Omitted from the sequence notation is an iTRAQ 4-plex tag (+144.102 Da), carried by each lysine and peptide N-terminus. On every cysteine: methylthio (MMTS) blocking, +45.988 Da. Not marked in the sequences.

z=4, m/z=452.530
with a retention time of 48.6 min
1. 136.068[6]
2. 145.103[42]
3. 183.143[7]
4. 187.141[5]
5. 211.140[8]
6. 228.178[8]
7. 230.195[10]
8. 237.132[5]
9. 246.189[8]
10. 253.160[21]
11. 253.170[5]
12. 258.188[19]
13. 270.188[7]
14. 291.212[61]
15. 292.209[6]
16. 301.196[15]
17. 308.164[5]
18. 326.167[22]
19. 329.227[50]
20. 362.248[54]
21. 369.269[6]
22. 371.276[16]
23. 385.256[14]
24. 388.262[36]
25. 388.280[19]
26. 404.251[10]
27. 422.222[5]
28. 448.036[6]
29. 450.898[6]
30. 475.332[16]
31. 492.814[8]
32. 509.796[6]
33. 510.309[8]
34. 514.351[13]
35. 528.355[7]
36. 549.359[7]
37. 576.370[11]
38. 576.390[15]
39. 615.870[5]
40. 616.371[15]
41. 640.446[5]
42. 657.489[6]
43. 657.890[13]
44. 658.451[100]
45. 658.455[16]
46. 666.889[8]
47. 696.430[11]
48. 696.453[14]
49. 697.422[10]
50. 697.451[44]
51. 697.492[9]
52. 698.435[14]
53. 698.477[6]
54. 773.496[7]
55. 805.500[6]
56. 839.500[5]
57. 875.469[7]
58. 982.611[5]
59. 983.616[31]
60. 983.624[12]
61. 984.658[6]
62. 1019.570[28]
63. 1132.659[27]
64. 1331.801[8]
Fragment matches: 291.212 -> y1 | 326.167 -> internal PDL | 329.227 -> y5-H2O(2+) | 362.248 -> y2 | 404.251 -> b4(2+) | 422.222 -> b2 | 448.036 -> precursor-H2O(4+) | 475.332 -> y3 | 576.390 -> y4 | 616.371 -> b8(2+) | 657.890 -> b9-H2O(2+) | 666.889 -> b9(2+) | 982.611 -> y8-H2O | 1019.570 -> b6 | 1132.659 -> b7
Leading candidate: YNIKPDLVTLAK, probability 0.99
Modifications: only the fixed ones
Cleavages seen: 8 of 11
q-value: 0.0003
Measured neutral mass: 1806.091 Da

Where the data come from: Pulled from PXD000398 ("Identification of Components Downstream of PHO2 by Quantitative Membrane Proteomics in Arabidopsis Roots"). The sample was prepared from Arabidopsis thaliana. The proteins were cleaved with trypsin. The data come from TripleTOF 5600.